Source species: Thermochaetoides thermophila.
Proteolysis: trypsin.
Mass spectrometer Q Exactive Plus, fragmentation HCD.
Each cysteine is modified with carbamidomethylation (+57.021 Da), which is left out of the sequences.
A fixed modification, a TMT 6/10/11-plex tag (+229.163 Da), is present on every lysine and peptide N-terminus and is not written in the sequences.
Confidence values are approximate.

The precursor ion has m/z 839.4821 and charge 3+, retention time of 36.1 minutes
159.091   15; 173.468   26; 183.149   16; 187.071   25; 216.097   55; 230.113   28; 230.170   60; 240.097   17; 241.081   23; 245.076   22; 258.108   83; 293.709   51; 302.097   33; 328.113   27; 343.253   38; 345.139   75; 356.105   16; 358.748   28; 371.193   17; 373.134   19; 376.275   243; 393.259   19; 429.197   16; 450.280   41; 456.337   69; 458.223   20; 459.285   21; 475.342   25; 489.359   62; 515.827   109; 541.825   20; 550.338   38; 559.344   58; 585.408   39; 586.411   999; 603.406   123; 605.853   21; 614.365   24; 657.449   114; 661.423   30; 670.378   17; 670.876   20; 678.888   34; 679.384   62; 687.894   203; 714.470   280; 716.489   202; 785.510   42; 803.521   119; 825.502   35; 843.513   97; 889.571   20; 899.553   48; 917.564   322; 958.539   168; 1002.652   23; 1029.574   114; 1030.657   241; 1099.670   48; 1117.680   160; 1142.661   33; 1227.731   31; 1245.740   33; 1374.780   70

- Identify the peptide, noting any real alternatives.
  LIFLSNLSQELADEGAPLK [0.99]

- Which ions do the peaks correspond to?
  187.071	internal AD
216.097	internal SQ
230.113	internal QE-CO
230.170	intact tag
240.097	internal QE-H2O
245.076	internal DE
258.108	internal QE
293.709	y3++
302.097	internal DEG
343.253	b1
345.139	internal SQE
371.193	internal QEL
373.134	internal ADEG
376.275	y1
429.197	internal ELAD
456.337	b2
458.223	internal LSQE
489.359	y2
586.411	y3
603.406	b3
657.449	y4
714.470	y5
716.489	b4
785.510	b5-H2O
803.521	b5
825.502	y6-H2O
843.513	y6
889.571	a6
899.553	b6-H2O
917.564	b6
958.539	y7
1002.652	a7
1029.574	y8
1030.657	b7
1099.670	b8-H2O
1117.680	b8
1142.661	y9
1227.731	b9-H2O
1245.740	b9
1374.780	b10

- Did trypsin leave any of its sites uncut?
  No missed sites.

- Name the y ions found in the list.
  y1, y2, y3, y4, y5, y6, y7, y8 and y9.

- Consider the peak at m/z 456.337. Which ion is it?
  Assignment for m/z 456.337: b2, i.e. the first 2 residues (LI), charge 1+.

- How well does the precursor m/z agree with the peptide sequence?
  The error is -2.3 ppm relative to the theoretical m/z of 839.4841.